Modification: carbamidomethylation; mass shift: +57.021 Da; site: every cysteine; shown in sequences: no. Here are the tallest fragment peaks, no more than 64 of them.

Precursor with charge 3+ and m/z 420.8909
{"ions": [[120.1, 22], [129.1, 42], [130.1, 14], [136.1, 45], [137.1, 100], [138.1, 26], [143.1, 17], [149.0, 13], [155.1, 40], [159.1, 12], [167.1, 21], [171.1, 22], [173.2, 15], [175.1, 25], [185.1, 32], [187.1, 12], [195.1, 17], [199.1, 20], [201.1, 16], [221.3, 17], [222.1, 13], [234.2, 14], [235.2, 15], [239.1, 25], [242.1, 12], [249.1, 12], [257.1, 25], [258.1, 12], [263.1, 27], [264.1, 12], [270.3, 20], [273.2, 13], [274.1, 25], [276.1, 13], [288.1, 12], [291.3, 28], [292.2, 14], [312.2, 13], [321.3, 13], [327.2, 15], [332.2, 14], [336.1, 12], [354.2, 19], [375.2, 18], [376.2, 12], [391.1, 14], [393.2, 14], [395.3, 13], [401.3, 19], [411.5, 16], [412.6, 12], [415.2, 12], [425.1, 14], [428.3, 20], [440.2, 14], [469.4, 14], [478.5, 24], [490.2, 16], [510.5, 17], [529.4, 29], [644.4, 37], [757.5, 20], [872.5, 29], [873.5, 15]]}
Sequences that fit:
* LGAM(+15.99)DIDTHK(+8.01)K(+8.01) (0.99)
Formula: C40[13C]12H89N11[15N]4O18S; Theoretical neutral mass: 1259.6515 Da; Explained intensity: 31%; Cleavages seen: 9 of 10; Protein: WD repeat-containing protein 43 (WDR43, Q15061); Location: 442-452; Protein's organism: Homo sapiens; Observed mass: 1259.651 Da; Order taken from the database: L1-G2
Peak assignments: [(137.1, "y1-H2O"), (155.1, "y1"), (644.4, "y5"), (872.5, "y7"), (529.4, "y4"), (291.3, "y2"), (171.1, "b2"), (757.5, "y6"), (428.3, "y3"), (510.5, "y8++"), (143.1, "a2"), (873.5, "y7 13C"), (242.1, "b3"), (415.2, "precursor-H2O+++")]

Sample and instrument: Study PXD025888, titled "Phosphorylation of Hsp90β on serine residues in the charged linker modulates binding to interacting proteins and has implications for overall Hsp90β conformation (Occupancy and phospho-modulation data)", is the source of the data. Sample origin: Homo sapiens. Analysis was carried out on Orbitrap Fusion. Fragment m/z values are accurate only to about 0.5.